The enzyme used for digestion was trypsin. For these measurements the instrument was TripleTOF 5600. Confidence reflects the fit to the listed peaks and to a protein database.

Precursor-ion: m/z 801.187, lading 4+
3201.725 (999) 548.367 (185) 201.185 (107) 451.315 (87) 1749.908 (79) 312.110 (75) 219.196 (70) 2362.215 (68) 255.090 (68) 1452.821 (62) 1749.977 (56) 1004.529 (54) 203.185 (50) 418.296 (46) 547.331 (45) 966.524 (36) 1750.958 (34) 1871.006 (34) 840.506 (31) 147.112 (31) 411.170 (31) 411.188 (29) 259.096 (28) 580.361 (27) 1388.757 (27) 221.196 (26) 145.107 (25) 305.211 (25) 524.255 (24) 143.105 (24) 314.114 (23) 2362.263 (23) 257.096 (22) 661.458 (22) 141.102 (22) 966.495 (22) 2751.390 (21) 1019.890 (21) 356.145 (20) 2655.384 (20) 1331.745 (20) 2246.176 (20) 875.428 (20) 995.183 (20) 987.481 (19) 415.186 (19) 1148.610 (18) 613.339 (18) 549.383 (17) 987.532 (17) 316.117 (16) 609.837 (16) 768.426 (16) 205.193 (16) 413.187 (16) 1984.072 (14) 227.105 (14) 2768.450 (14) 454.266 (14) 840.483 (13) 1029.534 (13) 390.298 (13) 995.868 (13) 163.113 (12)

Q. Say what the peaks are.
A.
- 451.32: y1+ +K[iTRAQ8plex]
- 580.36: y2+ +E
- 840.51: y4+ +FI
- 1452.82: y9+
- 1871.01: y13+
- 1984.07: y14+ +L
- 2655.38: y20+
- 418.30: b1+ +[iTRAQ8plex]-L
- 547.33: b2+ +E
- 1004.53: b6+
- 609.84: b8++ +IT
- 1331.75: b9+ +L
- 1388.76: b10+ +G
- 768.43: b11++ +F
- 1749.91: b13+ +VD
- 2362.26: b18+
- 2751.39: b21+ +FIE
- 1148.61: y17-NH3++
- 987.48: b6-NH3+
- 390.30: a1+
- 3201.73: precursor+
- 305.21: cleaved tag

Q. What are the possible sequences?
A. {"[iTRAQ8plex]-LEGERDITLGFVDLLRDDFIEK[iTRAQ8plex]": "near certain, 99%"}

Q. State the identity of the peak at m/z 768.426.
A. The peak at m/z 768.426 comes from b11++, that is, the first 11 residues (LEGERDITLGF), charge 2+.

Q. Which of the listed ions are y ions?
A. y1, y2, y4, y9, y13, y14 and y20.

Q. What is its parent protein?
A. Ribulose bisphosphate carboxylase large chain (Ahy_A09g044407, A0A445BK17), residues 299 to 320 (other genes whose proteins hold it: 4).